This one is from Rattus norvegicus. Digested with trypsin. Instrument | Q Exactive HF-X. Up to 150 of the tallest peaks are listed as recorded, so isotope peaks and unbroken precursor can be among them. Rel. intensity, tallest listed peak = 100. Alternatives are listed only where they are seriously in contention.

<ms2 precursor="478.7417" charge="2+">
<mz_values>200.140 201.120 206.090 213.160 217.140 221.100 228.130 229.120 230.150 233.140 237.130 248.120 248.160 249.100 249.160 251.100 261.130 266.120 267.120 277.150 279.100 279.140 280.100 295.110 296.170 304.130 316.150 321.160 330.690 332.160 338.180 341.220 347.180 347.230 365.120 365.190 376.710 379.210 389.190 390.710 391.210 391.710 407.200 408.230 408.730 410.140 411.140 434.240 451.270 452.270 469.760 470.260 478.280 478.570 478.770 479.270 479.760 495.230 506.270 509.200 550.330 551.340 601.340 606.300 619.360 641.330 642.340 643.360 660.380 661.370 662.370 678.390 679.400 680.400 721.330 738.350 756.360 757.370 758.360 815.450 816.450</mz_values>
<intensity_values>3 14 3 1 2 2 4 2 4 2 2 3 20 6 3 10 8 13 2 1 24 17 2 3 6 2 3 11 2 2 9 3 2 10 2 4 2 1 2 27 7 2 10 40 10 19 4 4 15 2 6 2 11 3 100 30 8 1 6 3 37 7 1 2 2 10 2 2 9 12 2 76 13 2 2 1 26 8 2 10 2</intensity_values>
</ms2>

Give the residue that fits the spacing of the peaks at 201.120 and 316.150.
A difference of 115.030 is observed; it matches aspartate (D), residue mass 115.027.

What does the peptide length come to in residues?
Residue count: 8.

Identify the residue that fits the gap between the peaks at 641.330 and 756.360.
Difference 115.030, in line with aspartate (D) (residue mass 115.027).

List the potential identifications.
SLDYMVTK 90%

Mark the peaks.
y(2) 248.160, y(3) 347.230, y(5) 641.330, y(6) 756.360, b(2) 201.120, b(3) 316.150, y(2)-18 230.150, y(6)-18 738.350, y(6) iso1 757.370

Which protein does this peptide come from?
Carbamoyl-phosphate synthase [ammonia], mitochondrial (Cps1, P07756), residues 765 to 772.

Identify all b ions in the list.
b2 and b3.

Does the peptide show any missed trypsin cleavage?
No missed sites.